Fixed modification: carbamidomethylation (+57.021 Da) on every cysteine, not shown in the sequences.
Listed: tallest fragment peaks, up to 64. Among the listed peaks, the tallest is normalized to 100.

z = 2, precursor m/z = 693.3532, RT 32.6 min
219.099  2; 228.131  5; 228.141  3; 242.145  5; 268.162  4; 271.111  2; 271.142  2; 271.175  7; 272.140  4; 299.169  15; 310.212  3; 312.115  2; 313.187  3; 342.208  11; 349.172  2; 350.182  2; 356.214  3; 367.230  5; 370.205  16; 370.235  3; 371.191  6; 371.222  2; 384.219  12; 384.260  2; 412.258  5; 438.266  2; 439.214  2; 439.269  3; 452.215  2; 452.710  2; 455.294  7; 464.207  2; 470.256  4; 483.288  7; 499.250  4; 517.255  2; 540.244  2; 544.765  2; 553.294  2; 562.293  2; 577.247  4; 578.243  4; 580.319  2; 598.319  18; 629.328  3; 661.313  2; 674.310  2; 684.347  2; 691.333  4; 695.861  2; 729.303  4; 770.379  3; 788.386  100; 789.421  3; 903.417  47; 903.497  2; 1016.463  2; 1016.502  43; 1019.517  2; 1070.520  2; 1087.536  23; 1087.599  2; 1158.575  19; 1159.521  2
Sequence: GAVAALDPLNDSSR
Est. probability: 99%
Molecular formula: C57H96N18O22
Theoretical neutral mass: 1384.6947 Da
Error: -2.0 ppm
Matched intensity: 73%
Cleavages seen: 9 of 13
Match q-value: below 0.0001
Protein match: Inner membrane protein (CCNA_00072, A0A0H3C2N3)
Residues: 242-255
Species: Caulobacter vibrioides
Measured neutral mass: 1384.692 Da
Peptide ends: one end was not made by the enzyme
Fragment assignments: y4 = 464.207; y5 +N = 578.243; y6 +L = 691.333; y7 +P = 788.386; y8 +D = 903.417; y8 2+ = 452.215; y9 +L = 1016.502; y10 +A = 1087.536; y11 +A = 1158.575; y12 2+ +V = 629.328; b3 +GAV = 228.131; b4 +A = 299.169; b5 +A = 370.205; b6 +L = 483.288; b7 +D = 598.319; y6-NH3 = 674.310; y7-H2O = 770.379; y10-NH3 = 1070.520; b7-H2O = 580.319; b11-H2O = 1019.517; a4 = 271.175; a6 = 455.294; precursor-H2O 2+ = 684.347; int. AVAA = 313.187; int. AALD = 371.191

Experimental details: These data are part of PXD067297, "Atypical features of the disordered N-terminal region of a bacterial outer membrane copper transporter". Taxonomy: Caulobacter vibrioides NA1000. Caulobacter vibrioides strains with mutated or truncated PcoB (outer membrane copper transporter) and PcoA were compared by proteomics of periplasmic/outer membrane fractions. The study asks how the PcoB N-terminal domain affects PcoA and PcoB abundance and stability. Sample details: strain: NA1000; medium: PYE. Digest: trypsin. Instrument used: timsTOF Pro.